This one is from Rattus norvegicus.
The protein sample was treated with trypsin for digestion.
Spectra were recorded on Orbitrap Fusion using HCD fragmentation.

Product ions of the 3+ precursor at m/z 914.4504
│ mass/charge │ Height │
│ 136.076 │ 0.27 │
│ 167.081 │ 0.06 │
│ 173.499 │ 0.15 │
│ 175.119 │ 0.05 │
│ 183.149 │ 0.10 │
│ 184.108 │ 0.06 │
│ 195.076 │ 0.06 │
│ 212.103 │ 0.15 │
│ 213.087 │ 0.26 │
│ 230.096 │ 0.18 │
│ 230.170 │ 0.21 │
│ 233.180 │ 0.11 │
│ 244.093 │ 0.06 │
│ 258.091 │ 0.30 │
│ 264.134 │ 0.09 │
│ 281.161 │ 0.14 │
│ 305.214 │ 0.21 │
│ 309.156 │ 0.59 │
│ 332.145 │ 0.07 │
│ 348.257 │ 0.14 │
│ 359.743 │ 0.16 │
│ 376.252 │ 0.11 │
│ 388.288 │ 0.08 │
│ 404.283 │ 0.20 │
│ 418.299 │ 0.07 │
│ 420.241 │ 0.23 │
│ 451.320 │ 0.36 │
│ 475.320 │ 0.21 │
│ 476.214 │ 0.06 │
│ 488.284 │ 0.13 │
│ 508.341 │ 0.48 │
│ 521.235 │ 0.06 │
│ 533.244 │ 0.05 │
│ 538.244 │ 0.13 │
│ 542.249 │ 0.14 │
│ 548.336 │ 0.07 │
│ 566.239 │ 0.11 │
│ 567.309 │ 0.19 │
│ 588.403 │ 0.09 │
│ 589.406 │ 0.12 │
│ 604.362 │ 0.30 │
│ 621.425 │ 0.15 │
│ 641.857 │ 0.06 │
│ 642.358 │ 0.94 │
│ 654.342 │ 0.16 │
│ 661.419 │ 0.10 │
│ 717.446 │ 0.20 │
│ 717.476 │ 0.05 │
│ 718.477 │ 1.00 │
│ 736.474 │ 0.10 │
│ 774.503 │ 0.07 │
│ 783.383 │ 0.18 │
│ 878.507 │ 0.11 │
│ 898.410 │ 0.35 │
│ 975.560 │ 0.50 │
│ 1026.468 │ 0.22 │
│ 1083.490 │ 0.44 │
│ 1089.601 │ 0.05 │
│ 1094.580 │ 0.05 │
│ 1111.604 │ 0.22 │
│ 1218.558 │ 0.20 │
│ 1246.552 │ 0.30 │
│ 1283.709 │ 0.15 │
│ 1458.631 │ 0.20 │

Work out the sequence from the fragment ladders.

With a charge of 3+, the precursor at m/z 914.4504 amounts to 2740.329 Da as a neutral molecule.

In the y series, reading runs from the C-terminus and begins at water plus a proton (19.018):
y1 451.320: +432.302 = K(+304.21)
y2 508.341: +57.021 = G
y3 621.425: +113.084 = L/I
y4 718.477: +97.052 = P
y5 878.507: +160.030 = C(+57.02)
y6 975.560: +97.053 = P
y7 1089.601: +114.041 = N
y9 1283.709: +194.108 = tentatively P + P
Final y -> MH+: 1457.63 = an unread stretch

In the b series, reading runs from the N-terminus and begins at a proton (1.007):
b1 420.241: +419.234 = D with the terminal +304.21
b2 567.309: +147.068 = F
b3 654.342: +87.033 = S
b4 783.383: +129.041 = E
b5 898.410: +115.027 = D
b6 1026.468: +128.058 = Q
b7 1083.490: +57.022 = G
b8 1246.552: +163.062 = Y
b10 1458.631: +212.079 = a gap (could be D + P, in either order)

Putting the steps together: [+304.2071]-DFSEDQGY[212.079 Da][194.108 Da]NPC[+57.0215]PLGK[+304.2071]. This is not a full sequence. I and L are not distinguished.

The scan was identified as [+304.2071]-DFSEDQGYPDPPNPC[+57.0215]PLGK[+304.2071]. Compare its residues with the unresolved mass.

Gap 212.079 -> PD (212.080)
Gap 194.108 -> PP (194.106)
Calculated mass 2740.330 Da; observed 2740.329 Da.

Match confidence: near certain, 99%
Peaks accounted for:
* 136.076 = imm. Y
* 184.108 = internal PN-CO
* 212.103 = internal PN
* 213.087 = internal PD
* 230.096 = internal PC[+57.0215]-CO
* 244.093 = internal DQ
* 258.091 = internal PC[+57.0215]
* 305.214 = cleaved tag
* 309.156 = internal PPN
* 359.743 = y4²⁺
* 420.241 = b1
* 451.320 = y1
* 488.284 = y6²⁺
* 508.341 = y2
* 521.235 = internal PDPPN
* 566.239 = internal PPNPC[+57.0215]
* 567.309 = b2
* 621.425 = y3
* 642.358 = y9²⁺
* 654.342 = b3
* 718.477 = y4
* 783.383 = b4
* 878.507 = y5
* 898.410 = b5
* 975.560 = y6
* 1026.468 = b6
* 1083.490 = b7
* 1089.601 = y7
* 1218.558 = a8
* 1246.552 = b8
* 1283.709 = y9
* 1458.631 = b10